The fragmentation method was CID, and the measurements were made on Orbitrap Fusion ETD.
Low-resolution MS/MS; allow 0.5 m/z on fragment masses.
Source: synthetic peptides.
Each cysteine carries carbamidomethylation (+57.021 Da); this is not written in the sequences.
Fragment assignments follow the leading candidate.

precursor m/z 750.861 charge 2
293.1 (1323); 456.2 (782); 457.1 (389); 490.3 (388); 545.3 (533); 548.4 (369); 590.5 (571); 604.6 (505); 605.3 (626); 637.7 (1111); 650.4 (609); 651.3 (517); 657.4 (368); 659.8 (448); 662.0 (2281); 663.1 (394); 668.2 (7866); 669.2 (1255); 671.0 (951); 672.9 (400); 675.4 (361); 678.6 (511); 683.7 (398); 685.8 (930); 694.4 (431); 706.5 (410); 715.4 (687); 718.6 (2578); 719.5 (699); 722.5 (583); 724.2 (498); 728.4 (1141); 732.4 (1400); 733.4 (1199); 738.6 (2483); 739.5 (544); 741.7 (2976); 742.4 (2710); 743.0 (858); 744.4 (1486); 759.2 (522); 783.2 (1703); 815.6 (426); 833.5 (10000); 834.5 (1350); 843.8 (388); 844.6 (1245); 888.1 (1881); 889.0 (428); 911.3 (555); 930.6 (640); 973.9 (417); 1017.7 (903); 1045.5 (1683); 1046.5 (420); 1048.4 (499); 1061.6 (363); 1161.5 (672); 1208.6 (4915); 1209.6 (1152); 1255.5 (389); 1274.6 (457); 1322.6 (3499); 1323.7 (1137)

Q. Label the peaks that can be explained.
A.
| m/z | ion |
|---|---|
| 833.5 | b8 |
| 668.2 | y5 |
| 1208.6 | b11 |
| 1322.6 | b12 |
| 741.7 | p-H2O^2+ |
| 718.6 | b7 |
| 662.0 | b12^2+ |
| 783.2 | y6 |
| 1045.5 | b10 |
| 834.5 | b8 M+1 |
| 293.1 | y2 |
| 669.2 | y5 M+1 |
| 1209.6 | b11 M+1 |
| 1323.7 | b12 M+1 |
| 637.7 | y11^2+ |
| 456.2 | y3 |
| 719.5 | b7 M+1 |
| 1161.5 | y10 |
| 930.6 | b9 |
| 590.5 | b5 |
| 911.3 | y8 |
| 1048.4 | y9 |
| 1274.6 | y11 |
| 694.4 | y12^2+ |
| 815.6 | b8-H2O |
| 1046.5 | b10 M+1 |

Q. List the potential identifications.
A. LLLLHGADPDYNC (prob. 0.99)